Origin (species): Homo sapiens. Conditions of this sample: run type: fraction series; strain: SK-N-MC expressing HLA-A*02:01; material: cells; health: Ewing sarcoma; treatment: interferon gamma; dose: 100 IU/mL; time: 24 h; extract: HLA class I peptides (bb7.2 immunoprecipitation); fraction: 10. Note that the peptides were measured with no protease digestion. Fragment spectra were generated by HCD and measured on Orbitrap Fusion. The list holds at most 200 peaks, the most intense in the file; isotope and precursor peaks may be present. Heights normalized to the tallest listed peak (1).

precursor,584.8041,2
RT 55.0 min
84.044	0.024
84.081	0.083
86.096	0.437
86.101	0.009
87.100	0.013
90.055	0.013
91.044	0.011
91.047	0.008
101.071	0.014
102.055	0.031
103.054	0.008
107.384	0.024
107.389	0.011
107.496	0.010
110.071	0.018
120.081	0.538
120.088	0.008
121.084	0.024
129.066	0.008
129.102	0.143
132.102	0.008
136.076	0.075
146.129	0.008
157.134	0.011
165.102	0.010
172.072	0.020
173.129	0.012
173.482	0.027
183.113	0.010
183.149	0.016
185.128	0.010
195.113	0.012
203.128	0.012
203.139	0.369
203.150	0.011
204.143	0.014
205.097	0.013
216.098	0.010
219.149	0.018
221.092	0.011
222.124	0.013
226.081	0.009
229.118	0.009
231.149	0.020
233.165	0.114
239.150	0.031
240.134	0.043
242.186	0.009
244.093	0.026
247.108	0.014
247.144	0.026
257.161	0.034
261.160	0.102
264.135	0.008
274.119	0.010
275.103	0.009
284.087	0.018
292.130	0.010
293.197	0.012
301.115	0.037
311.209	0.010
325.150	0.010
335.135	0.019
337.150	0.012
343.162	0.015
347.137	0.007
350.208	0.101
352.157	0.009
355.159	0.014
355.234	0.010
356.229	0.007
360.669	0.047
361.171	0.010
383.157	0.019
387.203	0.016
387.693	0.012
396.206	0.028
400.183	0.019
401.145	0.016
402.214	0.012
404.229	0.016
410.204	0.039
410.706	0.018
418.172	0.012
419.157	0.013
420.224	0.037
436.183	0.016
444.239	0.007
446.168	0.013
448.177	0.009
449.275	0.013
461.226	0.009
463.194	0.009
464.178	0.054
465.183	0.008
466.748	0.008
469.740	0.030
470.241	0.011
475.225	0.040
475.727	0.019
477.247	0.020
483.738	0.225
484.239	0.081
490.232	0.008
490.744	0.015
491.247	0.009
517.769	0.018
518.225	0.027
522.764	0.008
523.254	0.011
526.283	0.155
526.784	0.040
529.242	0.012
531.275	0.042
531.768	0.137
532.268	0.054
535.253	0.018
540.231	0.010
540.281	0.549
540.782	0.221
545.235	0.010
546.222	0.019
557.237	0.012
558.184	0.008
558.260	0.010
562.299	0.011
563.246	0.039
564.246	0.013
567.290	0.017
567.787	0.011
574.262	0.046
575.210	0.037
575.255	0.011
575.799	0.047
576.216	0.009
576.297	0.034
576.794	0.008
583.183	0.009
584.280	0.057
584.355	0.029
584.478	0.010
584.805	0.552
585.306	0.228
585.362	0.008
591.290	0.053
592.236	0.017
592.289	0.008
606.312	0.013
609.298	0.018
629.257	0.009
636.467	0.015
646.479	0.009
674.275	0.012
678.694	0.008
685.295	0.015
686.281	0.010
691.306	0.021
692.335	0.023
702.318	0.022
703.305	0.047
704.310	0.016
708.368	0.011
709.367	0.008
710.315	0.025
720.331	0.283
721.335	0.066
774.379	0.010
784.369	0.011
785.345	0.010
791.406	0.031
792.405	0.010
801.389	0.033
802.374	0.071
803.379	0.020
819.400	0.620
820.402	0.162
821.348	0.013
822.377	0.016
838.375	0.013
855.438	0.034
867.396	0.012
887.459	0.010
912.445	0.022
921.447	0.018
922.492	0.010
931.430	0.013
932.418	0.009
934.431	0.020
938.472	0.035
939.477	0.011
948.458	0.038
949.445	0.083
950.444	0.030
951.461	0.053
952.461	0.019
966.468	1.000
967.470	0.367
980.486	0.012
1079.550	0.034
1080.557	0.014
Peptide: KQYGNEVFLA (prob. 99%)
Modifications: none
Chemical formula: C54H81N13O16
Monoisotopic mass: 1167.5924 Da
Mass error: +1.0 ppm
Explained intensity: 81%
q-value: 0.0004
Protein: T-complex protein 1 subunit theta (CCT8, P50990)
Location: 171-180
Species: Homo sapiens
Neutral mass: 1167.594 Da
What each peak is: 84.044: Imm-E-H2O, 84.081: Imm-K-NH3, 86.096: Imm-L/I, 87.100: Imm-L/I M+1, 90.055: y1, 101.071: Imm-Q, 102.055: Imm-E, 120.081: Imm-F, 121.084: Imm-F M+1, 136.076: Imm-Y, 172.072: internal GN, 185.128: y2-H2O, 203.139: y2, 204.143: y2 M+1, 216.098: internal NE-CO, 219.149: internal VF-CO, 221.092: internal YG, 226.081: internal NE-H2O, 229.118: internal EV, 233.165: internal FL-CO, 239.150: b2-H2O, 240.134: b2-NH3, 244.093: internal NE, 247.144: internal VF, 257.161: b2, 261.160: internal FL, 264.135: internal QY-CO, 292.130: internal QY, 301.115: internal GNE, 325.150: internal NEV-H2O, 335.135: internal YGN, 343.162: internal NEV, 350.208: y3, 352.157: b6-NH3^2, 360.669: b6^2, 361.171: b6^2 M+1, 400.183: internal GNEV, 402.214: b3-H2O, 410.204: b7^2, 410.706: b7^2 M+1, 420.224: b3, 449.275: y4, 463.194: internal QYGN, 464.178: internal YGNE, 465.183: internal YGNE M+1, 475.225: b8-NH3^2, 475.727: b8-NH3^2 M+1, 477.247: b4, 483.738: b8^2, 484.239: b8^2 M+1, 490.232: internal NEVF, 531.275: b9-H2O^2, 531.768: b9-NH3^2, 532.268: b9-NH3^2 M+1, 540.281: b9^2, 540.782: b9^2 M+1, 574.262: b5-NH3, 575.799: p-H2O^2, 576.297: p-H2O^2 M+1, 576.794: p-H2O^2 M+2, 584.805: p^2, 585.306: p^2 M+1, 591.290: b5, 592.289: b5 M+1, 692.335: a6, 702.318: b6-H2O, 703.305: b6-NH3, 704.310: b6-NH3 M+1, 720.331: b6, 721.335: b6 M+1, 791.406: a7, 792.405: a7 M+1, 801.389: b7-H2O, 802.374: b7-NH3, 803.379: b7-NH3 M+1, 819.400: b7, 820.402: b7 M+1, 912.445: y8, 938.472: a8, 939.477: a8 M+1, 948.458: b8-H2O, 949.445: b8-NH3, 950.444: b8-NH3 M+1, 966.468: b8, 967.470: b8 M+1, 1079.550: b9, 1080.557: b9 M+1